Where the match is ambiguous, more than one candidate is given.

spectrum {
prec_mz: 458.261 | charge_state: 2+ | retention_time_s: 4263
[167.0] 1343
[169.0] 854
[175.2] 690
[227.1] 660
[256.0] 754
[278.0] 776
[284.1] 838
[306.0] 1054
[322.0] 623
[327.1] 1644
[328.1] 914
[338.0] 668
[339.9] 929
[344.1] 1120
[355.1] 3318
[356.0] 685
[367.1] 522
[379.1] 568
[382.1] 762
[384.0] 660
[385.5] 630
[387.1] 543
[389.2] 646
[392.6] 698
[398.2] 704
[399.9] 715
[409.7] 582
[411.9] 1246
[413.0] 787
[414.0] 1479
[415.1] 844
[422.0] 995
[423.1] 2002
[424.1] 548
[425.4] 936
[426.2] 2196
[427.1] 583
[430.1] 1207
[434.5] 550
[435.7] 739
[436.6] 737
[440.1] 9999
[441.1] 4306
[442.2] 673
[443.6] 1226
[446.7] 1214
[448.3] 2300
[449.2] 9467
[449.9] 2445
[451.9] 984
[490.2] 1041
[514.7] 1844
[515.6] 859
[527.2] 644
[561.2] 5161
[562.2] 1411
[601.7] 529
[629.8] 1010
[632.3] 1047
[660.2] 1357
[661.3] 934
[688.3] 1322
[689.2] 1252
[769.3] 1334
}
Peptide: VSPAISTLQ [low]
Peak annotations: 169.0 (b2-H2O); 256.0 (a3); 284.1 (b3); 327.1 (a4); 344.1 (y3-NH3); 355.1 (b4); 356.0 (b4 isotope); 430.1 (y4-H2O); 448.3 (y4); 449.2 (precursor-H2O++); 561.2 (y5); 562.2 (y5 isotope); 632.3 (y6); 769.3 (b8)

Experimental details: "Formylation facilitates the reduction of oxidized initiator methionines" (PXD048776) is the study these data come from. Origin (species): Escherichia coli. Sample conditions: method: C18 nanoLC, Orbitrap Fusion Lumos, positive mode, DDA CID. Digestion was done with trypsin. Ion dissociation was performed by CID. MS2 resolution: low (0.5 m/z tolerance).